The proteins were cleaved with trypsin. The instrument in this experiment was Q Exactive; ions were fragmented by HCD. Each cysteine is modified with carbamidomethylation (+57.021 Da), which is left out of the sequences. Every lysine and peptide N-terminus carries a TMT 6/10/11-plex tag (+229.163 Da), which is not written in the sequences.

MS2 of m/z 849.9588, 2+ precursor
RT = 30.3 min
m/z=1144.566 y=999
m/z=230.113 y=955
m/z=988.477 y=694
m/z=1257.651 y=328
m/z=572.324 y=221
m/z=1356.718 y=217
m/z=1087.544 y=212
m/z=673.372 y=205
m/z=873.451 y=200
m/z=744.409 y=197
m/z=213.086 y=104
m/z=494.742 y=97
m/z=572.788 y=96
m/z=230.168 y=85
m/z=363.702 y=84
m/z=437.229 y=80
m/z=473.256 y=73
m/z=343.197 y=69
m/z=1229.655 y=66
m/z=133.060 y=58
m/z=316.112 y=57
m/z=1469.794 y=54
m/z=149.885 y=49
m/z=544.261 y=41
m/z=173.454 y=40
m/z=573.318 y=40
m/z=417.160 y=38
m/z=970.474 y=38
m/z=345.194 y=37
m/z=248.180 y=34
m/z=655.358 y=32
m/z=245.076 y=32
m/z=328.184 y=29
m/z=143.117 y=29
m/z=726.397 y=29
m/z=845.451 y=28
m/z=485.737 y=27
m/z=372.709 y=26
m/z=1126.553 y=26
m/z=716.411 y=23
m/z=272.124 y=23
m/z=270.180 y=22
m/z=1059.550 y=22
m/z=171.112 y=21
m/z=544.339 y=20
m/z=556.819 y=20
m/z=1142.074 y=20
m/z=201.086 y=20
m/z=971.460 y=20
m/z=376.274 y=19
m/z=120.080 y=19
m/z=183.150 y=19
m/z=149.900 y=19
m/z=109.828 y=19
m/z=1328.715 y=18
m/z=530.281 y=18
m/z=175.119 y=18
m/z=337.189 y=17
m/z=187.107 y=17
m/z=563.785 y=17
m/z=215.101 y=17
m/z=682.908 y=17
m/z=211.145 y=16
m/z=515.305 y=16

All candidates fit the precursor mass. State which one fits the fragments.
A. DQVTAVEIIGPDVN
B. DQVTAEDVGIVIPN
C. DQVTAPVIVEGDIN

Pick B, DQVTAEDVGIVIPN.

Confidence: 99%
Peak annotations: y1 133.060 | y2 230.113 | y3 343.197 | b1 345.194 | b2 473.256 | b3 572.324 | b4 673.372 | b5 744.409 | b6 873.451 | b7 988.477 | b8 1087.544 | b9 1144.566 | b10 1257.651 | b11 1356.718 | b12 1469.794 | y2-NH3 213.086 | b4-H2O 655.358 | b5-H2O 726.397 | b7-H2O 970.474 | b9-H2O 1126.553 | a5 716.411 | a6 845.451 | a8 1059.550 | a10 1229.655 | a11 1328.715 | int. GI-CO 143.117 | int. GI 171.112 | int. IP-CO 183.150 | int. DV-CO 187.107 | int. AE 201.086 | int. IP 211.145 | int. DV 215.101 | int. ED 245.076 | int. VGI 270.180 | int. DVG 272.124 | int. AED 316.112 | int. TAED 417.160 | intact tag 230.168